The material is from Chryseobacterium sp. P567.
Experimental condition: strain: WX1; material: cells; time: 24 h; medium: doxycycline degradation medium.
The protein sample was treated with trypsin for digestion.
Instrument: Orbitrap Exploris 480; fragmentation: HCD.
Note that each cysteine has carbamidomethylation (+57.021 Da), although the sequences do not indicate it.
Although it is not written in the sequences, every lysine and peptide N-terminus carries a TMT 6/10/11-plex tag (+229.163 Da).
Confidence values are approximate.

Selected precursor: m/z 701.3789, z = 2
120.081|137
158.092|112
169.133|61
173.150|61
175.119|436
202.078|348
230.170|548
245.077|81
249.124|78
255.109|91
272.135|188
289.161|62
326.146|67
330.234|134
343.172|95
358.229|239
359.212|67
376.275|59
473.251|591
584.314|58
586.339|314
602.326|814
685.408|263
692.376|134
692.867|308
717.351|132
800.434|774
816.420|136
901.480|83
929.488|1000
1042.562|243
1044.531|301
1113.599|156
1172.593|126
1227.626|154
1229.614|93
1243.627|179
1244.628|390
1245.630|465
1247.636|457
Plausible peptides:
* QDLVDELANR (99%)
Elemental formula: C56[13C]4H101N16[15N]O21; Calculated monoisotopic mass: 1400.7462 Da; Error: -2.1 ppm; Share of listed intensity explained: 61%; Bonds covered: 8 of 9; Measured neutral mass: 1400.743 Da
Labelled peaks:
y1-NH3 158.092
y1 175.119
whole tag 230.170
internal-DE 245.077
y2-NH3 272.135
y2 289.161
a1 330.234
y3-NH3 343.172
b1 358.229
b2 473.251
y5-H2O 584.314
b3 586.339
y5 602.326
b4 685.408
precursor-H2O++ 692.376
precursor-NH3++ 692.867
y6 717.351
b5 800.434
y7 816.420
b7 1042.562
y9 1044.531
b8 1113.599